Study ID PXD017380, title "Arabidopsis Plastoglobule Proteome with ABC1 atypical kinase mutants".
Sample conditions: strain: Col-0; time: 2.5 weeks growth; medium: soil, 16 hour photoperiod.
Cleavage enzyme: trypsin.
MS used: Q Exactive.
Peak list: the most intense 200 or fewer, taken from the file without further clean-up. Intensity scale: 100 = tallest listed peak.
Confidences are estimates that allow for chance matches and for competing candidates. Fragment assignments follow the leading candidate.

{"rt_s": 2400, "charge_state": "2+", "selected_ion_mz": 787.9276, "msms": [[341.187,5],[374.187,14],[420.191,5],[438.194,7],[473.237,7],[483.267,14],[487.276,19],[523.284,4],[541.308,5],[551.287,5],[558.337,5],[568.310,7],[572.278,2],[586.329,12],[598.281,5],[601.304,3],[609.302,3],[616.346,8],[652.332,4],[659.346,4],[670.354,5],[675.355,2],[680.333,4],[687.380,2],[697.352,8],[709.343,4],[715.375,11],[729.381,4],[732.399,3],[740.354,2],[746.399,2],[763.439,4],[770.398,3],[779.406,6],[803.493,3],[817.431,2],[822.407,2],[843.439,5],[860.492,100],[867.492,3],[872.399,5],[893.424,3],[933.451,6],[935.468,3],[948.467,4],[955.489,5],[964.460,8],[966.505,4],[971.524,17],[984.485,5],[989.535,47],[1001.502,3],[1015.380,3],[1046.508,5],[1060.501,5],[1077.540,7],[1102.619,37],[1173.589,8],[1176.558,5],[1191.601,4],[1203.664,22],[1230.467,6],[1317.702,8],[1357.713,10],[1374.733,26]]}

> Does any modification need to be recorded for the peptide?
No, there is none to report.

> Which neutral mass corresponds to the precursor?
A neutral mass of 1573.841 Da follows from (m/z − 1.00728) × 2.

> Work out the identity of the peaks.
860.492 -> y_7 | 989.535 -> y_8 | 1102.619 -> y_9 | 1374.733 -> y_12 | 1203.664 -> y_10 | 971.524 -> y_8-H2O | 586.329 -> internal PFELV | 1357.713 -> y_12-NH3 | 697.352 -> b_7-H2O | 1317.702 -> y_11 | 568.310 -> b_6-H2O | 473.237 -> b_5 | 763.439 -> y_6

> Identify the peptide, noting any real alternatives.
SLGNTLEPFELVQK
P(correct): 0.99

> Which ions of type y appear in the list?
y6, y7, y8, y9, y10, y11 and y12.

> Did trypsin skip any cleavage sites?
Zero.